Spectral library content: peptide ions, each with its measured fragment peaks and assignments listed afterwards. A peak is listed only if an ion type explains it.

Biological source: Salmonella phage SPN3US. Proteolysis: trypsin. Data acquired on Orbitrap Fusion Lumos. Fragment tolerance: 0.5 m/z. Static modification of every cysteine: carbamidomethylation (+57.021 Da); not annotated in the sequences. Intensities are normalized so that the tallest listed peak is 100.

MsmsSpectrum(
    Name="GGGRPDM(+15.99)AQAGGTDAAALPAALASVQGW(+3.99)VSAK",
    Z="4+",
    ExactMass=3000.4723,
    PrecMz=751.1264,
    mzs=[147.16,305.28,404.30,479.42,594.39,644.31,651.38,652.36,680.03,687.34,715.49,779.41,780.48,807.56,861.45,878.45,886.34,927.06,957.37,965.51,966.54,1036.49,1037.49],
    intensities=[27,67,28,41,33,38,89,45,71,44,77,91,29,92,29,51,27,54,25,100,35,58,30],
    annotation=["y1","y3","y4","b10^2","y5","b14^2","y6","y6 M+1","b15^2","b7","b16^2","y7","y7 M+1","b18^2","y8-17","y8","b9","b21^2","b10","y9","y9 M+1","y10","y10 M+1"]
)
Assignment confidence: 90%

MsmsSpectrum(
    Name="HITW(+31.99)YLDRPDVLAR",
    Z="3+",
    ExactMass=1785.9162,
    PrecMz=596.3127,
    mzs=[110.12,136.14,175.12,223.18,251.18,413.82,458.36,590.43,609.34,665.31,670.44,709.80,718.48,769.01,771.38,825.53],
    intensities=[31,4,10,42,24,19,14,12,3,6,7,10,6,100,3,46],
    annotation=["immonium H","immonium Y","y1","a2","b2","y7^2","y4","p-18^3","y10^2","b10^2","y6","y11-18^2 or y11-17^2","y11^2","y12^2","b12^2","y13^2"]
)
Assignment confidence: 90%